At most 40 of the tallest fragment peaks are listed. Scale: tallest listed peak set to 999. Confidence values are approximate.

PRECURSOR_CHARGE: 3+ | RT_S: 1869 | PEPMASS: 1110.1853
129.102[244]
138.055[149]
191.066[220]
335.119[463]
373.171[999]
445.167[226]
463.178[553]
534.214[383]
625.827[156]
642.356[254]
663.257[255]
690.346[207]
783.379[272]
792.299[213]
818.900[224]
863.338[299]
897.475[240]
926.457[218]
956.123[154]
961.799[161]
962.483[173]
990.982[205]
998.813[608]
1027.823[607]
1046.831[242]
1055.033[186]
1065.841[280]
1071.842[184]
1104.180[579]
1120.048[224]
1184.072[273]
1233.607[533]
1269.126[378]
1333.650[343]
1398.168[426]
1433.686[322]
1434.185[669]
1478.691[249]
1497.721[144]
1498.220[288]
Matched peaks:
ion	m/z
y(2)	191.066
y(4)	335.119
y(5)	463.178
y(6)	534.214
y(7)	663.257
y(8)	792.299
y(9)	863.338
y(28)++	1478.691
b(3)	373.171
b(5)	642.356
b(8)	897.475
b(11)++	625.827
b(12)++	690.346
b(14)++	783.379
b(15)++	818.900
b(17)++	926.457
b(18)++	990.982
b(19)++	1055.033
b(21)++	1184.072
b(22)++	1233.607
b(23)++	1269.126
b(24)++	1333.650
b(25)++	1398.168
b(26)++	1433.686
b(27)++	1497.721
y(5)-H2O	445.167
p-H2O+++	1104.180
b(26)++ 13C	1434.185
b(27)++ 13C	1498.220
Best candidate: KEDLRPSAPQQEGEASKEKEEVAEEAQSGGD (99%)
PTMs: none; Error: +0.1 ppm; From protein: Gamma-synuclein (SNCG, O76070); Position in protein: 97-127; Taxon: Homo sapiens; Precursor neutral mass: 3327.534 Da; Stretches of unproven order: K1-D3, L4-R5, P6-A8, P9-Q11, G13-E14, S16-K17, S28-G29, G30-D31

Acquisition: The analysed material came from Homo sapiens. Sample conditions: method: strong cation exchange fractionation; extract: strong cation exchange peptide fraction; fraction: SCX fraction 5. Fragmentation used: HCD.